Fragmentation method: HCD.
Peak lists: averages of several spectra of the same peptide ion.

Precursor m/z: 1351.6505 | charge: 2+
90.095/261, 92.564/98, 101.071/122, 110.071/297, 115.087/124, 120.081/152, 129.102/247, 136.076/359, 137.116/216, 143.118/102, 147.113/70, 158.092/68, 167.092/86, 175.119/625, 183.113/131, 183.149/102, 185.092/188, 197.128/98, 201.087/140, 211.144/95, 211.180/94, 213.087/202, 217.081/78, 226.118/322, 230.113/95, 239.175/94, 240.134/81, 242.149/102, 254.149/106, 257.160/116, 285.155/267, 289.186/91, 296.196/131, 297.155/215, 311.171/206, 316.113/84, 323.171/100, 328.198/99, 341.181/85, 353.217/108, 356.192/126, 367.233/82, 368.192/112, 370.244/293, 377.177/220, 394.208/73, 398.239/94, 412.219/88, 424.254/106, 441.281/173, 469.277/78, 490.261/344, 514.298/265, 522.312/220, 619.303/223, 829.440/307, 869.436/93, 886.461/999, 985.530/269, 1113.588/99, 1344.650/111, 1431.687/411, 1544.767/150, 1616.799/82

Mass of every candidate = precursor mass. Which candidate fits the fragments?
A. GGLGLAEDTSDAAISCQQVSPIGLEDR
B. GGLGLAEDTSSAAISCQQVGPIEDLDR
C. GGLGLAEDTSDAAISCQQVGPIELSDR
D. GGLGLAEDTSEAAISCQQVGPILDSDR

C - GGLGLAEDTSDAAISCQQVGPIELSDR.

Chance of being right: 99%
Ions assigned: imm(Q) 101.071 | y1-NH3 158.092 | y1 175.119 | internal GLA 242.149 | internal VGP 254.149 | a4 257.160 | b4 285.155 | internal AED 316.113 | internal QQV 356.192 | internal VGPI 367.233 | a5 370.244 | y3 377.177 | b5 398.239 | a6 441.281 | b6 469.277 | y4 490.261 | y5 619.303 | y7 829.440 | y8-NH3 869.436 | y8 886.461 | y9 985.530 | y10 1113.588 | y12 1344.650 | y13 1431.687 | y14 1544.767